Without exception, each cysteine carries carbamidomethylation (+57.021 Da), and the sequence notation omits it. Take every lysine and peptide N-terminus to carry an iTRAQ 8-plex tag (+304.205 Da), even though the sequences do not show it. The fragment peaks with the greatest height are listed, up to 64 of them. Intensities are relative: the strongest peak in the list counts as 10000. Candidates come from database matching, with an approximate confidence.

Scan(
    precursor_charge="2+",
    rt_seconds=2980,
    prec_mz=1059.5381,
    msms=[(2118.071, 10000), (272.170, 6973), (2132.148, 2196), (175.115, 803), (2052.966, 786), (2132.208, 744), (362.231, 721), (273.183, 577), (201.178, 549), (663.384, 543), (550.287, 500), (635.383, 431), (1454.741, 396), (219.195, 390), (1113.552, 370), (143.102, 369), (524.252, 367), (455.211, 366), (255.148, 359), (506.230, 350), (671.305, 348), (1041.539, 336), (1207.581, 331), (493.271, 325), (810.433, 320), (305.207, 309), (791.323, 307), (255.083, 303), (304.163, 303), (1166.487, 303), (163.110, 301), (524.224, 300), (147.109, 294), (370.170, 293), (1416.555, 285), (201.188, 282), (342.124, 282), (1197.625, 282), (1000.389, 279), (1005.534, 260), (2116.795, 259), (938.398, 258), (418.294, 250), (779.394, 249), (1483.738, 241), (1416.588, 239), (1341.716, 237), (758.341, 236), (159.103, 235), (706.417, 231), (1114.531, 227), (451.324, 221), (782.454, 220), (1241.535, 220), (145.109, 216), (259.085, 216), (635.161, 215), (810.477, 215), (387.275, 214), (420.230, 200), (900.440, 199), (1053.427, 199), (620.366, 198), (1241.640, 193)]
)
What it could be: {"GMGLFTSDQVLFMDPR": "high"}
Elemental formula: C87[13C]7H148N23[15N]O27S2
Intensity explained: 32%
Bonds covered: 9 of 15
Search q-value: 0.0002
Labelled peaks: y1 = 175.115, y2-NH3 = 255.148, y2 = 272.170, b1 = 362.231, y3-NH3 = 370.170, b2 = 493.271, b3 = 550.287, a4 = 635.383, b4 = 663.384, a5 = 782.454, b5 = 810.433, y8 = 1005.534, b8 = 1113.552, y10 = 1207.581

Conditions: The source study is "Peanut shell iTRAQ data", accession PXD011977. The biological source of the sample is Arachis hypogaea. Enzymatic digestion was performed using trypsin. Source instrument: TripleTOF 5600.